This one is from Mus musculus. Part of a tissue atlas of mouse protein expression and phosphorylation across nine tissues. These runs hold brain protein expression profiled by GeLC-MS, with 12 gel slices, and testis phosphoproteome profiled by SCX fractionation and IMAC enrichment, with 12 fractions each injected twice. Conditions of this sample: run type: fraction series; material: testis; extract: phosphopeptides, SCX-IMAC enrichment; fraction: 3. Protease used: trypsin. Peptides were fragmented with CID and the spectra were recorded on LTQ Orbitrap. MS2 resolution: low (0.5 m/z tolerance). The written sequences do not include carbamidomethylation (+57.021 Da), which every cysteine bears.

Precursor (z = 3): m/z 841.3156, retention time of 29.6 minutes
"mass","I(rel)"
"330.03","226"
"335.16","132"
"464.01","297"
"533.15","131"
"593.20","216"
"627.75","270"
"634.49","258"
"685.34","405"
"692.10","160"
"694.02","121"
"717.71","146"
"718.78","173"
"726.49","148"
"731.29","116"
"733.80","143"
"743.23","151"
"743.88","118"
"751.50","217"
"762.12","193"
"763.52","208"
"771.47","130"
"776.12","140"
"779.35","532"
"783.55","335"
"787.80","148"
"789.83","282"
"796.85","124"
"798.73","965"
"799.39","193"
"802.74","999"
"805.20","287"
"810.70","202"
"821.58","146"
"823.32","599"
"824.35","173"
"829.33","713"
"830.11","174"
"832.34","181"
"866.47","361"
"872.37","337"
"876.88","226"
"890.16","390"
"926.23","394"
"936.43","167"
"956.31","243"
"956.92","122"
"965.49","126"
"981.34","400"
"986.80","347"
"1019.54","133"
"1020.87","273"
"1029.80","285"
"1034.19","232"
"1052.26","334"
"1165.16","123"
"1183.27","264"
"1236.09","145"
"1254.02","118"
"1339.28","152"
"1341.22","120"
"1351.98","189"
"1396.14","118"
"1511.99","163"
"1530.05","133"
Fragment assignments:
m/z 335.16: y2
m/z 464.01: y3
m/z 593.20: y4
m/z 627.75: b12^2+
m/z 634.49: y11^2+
m/z 762.12: y6-NH3 or b15-H2O^2+
m/z 771.47: b15^2+
m/z 779.35: y6
m/z 789.83: y14-H2O^2+
m/z 798.73: y14^2+
m/z 823.32: b17-H3PO4^2+
m/z 866.47: y7
m/z 872.37: b17^2+
m/z 876.88: y16-H2O^2+
m/z 926.23: b9
m/z 936.43: y17^2+
m/z 956.31: b19-H2O^2+
m/z 965.49: b19^2+
m/z 981.34: y8
m/z 986.80: y18^2+
m/z 1020.87: b20-H2O^2+
m/z 1029.80: b20^2+
m/z 1034.19: y9-H2O
m/z 1052.26: y9
m/z 1183.27: b11
m/z 1339.28: y12
m/z 1341.22: b13
Proposed peptides:
  S(ph)PTPSTTSSPCASEADSGEEECR | 40%
  SPT(ph)PSTTSSPCASEADSGEEECR | 35%
  SPTPS(ph)TTSSPCASEADSGEEECR | 10%
  SPTPSTTSS(ph)PCASEADSGEEECR | 5%
These differ only in where the modification sits.
Species: Mus musculus
Measured neutral mass: 2520.925 Da